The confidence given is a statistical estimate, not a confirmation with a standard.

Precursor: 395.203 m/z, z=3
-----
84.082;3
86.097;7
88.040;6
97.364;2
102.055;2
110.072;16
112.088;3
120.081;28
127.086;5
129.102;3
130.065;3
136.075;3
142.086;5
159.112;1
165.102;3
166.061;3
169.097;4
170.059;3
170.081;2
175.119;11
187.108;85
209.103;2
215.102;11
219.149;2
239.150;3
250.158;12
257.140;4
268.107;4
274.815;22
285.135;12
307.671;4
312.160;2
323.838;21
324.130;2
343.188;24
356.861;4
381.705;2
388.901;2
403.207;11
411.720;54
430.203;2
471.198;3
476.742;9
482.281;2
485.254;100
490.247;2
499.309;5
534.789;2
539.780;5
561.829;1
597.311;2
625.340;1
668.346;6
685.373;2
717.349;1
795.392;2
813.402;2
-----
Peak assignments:
  88.040 a1
  110.072 immonium H
  112.088 immonium R-NH3
  120.081 immonium F
  169.097 internal PA
  175.119 y1
  187.108 a2
  209.103 internal HA
  215.102 b2
  250.158 y4²⁺
  257.140 internal FH-CO
  274.815 y7³⁺
  285.135 internal FH
  307.671 y5²⁺
  323.838 y8³⁺
  324.130 internal HAD
  343.188 y6²⁺
  356.861 y9³⁺
  403.207 y7-NH3²⁺
  411.720 y7²⁺
  471.198 internal FHAD
  476.742 y8-NH3²⁺
  482.281 y4-NH3
  485.254 y8²⁺
  499.309 y4
  534.789 y9²⁺
  597.311 y5-NH3
  668.346 y6-NH3
  685.373 y6
Putative IDs:
#1 DVFHADRPAR, probability 99%
Mods: none
Elemental formula: C51H78N18O15
Cleavages seen: 7 of 9
Protein match: Exodeoxyribonuclease III Xth (Pden_2372, A1B4L8)
Species: Paracoccus denitrificans
Neutral mass: 1182.587 Da

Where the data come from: The sample is from Paracoccus denitrificans SD1. Digestion of the proteins employed trypsin. Which instrument and fragmentation? Orbitrap Exploris 480 and HCD.